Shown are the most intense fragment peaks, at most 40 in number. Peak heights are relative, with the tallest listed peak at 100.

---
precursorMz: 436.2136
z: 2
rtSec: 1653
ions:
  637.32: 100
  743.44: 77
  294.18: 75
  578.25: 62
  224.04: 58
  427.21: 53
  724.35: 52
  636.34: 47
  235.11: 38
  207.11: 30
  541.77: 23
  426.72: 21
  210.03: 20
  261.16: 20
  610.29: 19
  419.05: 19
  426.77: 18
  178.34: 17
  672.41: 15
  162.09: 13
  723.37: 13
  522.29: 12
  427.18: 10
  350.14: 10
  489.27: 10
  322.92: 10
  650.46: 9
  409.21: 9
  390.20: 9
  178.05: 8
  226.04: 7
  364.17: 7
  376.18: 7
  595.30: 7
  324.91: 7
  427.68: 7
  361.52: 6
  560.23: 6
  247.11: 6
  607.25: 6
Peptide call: FSDLDFK (high, 95%)
PTMs: none
Elemental formula: C41H58N8O13
Calculated mass: 870.4123 Da
Explained intensity: 47%
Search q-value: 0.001
Measured neutral mass: 870.413 Da
Peak assignments: 207.11 a2; 235.11 b2; 294.18 y2; 350.14 b3; 409.21 y3; 427.21 precursor-H2O++; 522.29 y4; 560.23 b5-H2O; 578.25 b5; 637.32 y5; 724.35 y6

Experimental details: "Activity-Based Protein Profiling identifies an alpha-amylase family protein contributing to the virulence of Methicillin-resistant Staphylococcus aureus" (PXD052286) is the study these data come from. Taxon: Staphylococcus aureus. Sample conditions: strain: USA300 JE2; material: cells; medium: tryptic soy agar with 100 mM MgCl2; time: 24 h growth; extract: streptavidin enrichment of probe-labelled proteins. Protein cleavage by trypsin. The spectra come from LTQ Orbitrap, and fragmentation was by CID.